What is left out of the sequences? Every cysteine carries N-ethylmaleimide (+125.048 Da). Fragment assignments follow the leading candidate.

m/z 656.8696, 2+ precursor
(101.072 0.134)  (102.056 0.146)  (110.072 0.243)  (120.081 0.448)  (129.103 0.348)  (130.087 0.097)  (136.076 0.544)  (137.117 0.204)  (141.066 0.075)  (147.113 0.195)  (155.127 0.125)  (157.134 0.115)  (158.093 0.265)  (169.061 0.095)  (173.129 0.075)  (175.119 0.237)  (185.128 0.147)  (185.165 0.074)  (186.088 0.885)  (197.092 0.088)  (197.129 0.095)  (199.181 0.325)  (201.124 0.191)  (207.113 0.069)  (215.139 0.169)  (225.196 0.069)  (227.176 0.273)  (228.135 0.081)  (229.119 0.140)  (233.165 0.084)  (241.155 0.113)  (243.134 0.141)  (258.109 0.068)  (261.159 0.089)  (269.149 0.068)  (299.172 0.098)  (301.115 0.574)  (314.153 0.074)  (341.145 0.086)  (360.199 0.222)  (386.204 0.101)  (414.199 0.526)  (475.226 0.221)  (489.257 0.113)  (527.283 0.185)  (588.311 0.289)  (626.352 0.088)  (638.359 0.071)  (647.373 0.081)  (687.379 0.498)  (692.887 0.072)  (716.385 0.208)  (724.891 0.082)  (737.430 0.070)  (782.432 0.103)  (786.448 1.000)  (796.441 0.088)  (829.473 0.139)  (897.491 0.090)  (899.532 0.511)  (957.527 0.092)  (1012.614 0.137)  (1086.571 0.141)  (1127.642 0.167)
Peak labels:
| m/z | ion |
|---|---|
| 175.119 | y1 +R |
| 360.199 | y3 +QG |
| 475.226 | y4 +D |
| 588.311 | y5 +L |
| 687.379 | y6 +V |
| 786.448 | y7 +V |
| 899.532 | y8 +I |
| 1012.614 | y9 +L |
| 1127.642 | y10 +D |
| 186.088 | b2 +NA |
| 301.115 | b3 +D |
| 414.199 | b4 +L |
| 527.283 | b5 +I |
| 626.352 | b6 +V |
| 169.061 | b2-NH3 |
| 158.093 | a2 |
| 386.204 | a4 |
| 199.181 | internal LI-CO |
| 201.124 | internal DL-CO |
| 227.176 | internal LI |
| 229.119 | internal DL |
| 101.072 | Imm-Q |
Proposed sequence: NADLIVVLDQGR
Probability: 0.99
Other contenders: none found
Modified residues: none
Calculated mass: 1311.7147 Da
Error: +7.6 ppm
Intensity explained: 56%
Cleavages seen: 9 of 11
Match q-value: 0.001
Observed mass: 1311.725 Da
Order not fixed by the main ion series: N1-A2, Q10-G11

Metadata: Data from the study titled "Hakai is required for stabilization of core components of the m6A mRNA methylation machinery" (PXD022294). Organism: Drosophila melanogaster. Sample details: strain: S2R+; material: cells; silac mix: Hakai knockdown (heavy) vs lacZ control knockdown (light), forward. The proteins were cleaved with trypsin. MS instrument: Q Exactive Plus | fragmentation: HCD.